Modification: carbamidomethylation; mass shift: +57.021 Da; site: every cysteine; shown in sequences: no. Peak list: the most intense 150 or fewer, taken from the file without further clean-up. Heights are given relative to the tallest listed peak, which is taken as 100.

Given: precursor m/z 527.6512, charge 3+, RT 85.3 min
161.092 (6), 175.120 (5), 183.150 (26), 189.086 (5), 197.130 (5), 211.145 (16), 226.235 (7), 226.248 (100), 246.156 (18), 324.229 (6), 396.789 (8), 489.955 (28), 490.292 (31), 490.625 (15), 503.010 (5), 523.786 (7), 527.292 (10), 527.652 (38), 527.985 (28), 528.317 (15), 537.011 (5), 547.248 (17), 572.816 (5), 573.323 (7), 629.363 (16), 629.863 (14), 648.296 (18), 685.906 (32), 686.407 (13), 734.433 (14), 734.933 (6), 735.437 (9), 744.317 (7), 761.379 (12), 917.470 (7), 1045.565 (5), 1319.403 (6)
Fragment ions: 527.652 precursor^3; 685.906 y13^2; 490.292 y14^3 isotope; 489.955 y14^3; 527.985 precursor^3 isotope; 183.150 a2; 648.296 y6; 246.156 y2; 547.248 y5; 629.363 y12^2; 211.145 b2; 528.317 precursor^3 2nd isotope; 490.625 y14^3 2nd isotope; 629.863 y12^2 isotope; 734.433 y14^2; 686.407 y13^2 isotope; 761.379 y7; 735.437 y14^2 2nd isotope; 573.323 y11^2 isotope; 917.470 y9; 734.933 y14^2 isotope; 324.229 b3; 175.120 y1; 572.816 y11^2; 1045.565 y10
Sequences that fit:
* LPILVKGVLTGEDAR, probability 0.99
PTMs: none
Formula: C71H125N19O21
Error: +1.3 ppm
Intensity explained: 70%
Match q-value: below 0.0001
Order not fixed by the main ion series: G7-V8, G11-D13

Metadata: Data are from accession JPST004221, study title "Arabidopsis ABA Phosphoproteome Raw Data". Sample origin: Arabidopsis thaliana. The study tracks how the Arabidopsis phosphoproteome responds to abscisic acid over time in shoots and roots. Two-week-old wild-type Col-0 seedlings were treated with 50 µM ABA for 0, 15, 30 and 90 min, with three independent biological replicates per condition. Experimental condition: strain: Col-0; genotype: wild type; material: shoot; treatment: abscisic acid (ABA); dose: 50 µM; time: 90 min; extract: phosphopeptide enrichment (HAMMOC). Proteolysis: trypsin. Mass spectrometer: Q Exactive. Fragmentation method: HCD.